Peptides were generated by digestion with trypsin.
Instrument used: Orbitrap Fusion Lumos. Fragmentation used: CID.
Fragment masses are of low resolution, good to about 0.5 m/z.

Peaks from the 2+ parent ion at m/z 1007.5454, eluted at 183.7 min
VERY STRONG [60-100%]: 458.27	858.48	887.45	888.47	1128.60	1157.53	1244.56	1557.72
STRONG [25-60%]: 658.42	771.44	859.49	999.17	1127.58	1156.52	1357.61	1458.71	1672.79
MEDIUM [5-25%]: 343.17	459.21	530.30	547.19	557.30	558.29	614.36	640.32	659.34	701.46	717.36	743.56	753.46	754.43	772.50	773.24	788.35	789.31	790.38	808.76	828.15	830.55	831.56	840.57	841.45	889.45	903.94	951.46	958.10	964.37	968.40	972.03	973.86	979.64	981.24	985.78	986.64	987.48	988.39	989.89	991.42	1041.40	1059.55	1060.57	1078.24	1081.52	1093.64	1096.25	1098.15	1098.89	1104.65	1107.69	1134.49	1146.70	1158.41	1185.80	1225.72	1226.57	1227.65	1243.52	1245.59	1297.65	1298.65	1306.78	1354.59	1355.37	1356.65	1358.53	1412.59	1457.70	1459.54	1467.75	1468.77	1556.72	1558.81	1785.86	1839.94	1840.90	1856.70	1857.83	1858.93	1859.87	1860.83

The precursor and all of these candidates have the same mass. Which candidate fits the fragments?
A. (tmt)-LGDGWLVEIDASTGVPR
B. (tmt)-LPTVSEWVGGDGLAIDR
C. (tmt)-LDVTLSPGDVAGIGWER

Chosen: C ((tmt)-LDVTLSPGDVAGIGWER). Looking at matched b and y ions, we get 3 for A, 6 for B and 23 for C.

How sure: 99%
Interpreted peaks: {"b1": 343.17, "b2": 458.27, "b2 isotope": 459.21, "y4": 547.19, "b3": 557.30, "b3 isotope": 558.29, "b4-H2O": 640.32, "b4": 658.42, "b4 isotope": 659.34, "y6": 717.36, "b5-H2O": 753.46, "b5": 771.44, "b5 isotope": 772.50, "y7": 788.35, "a6": 830.55, "b6-H2O": 840.57, "b6-NH3": 841.45, "b6": 858.48, "b6 isotope": 859.49, "y8": 887.45, "y10-H2O": 1041.40, "y10": 1059.55, "y10 isotope": 1060.57, "b9": 1127.58, "y11": 1156.52, "b10 or y12-NH3": 1226.57, "y12": 1243.52, "b11": 1297.65, "b12": 1354.59, "y13": 1356.65, "y14": 1457.70, "b13": 1467.75, "y15": 1556.72, "b16": 1839.94, "b16 isotope": 1840.90}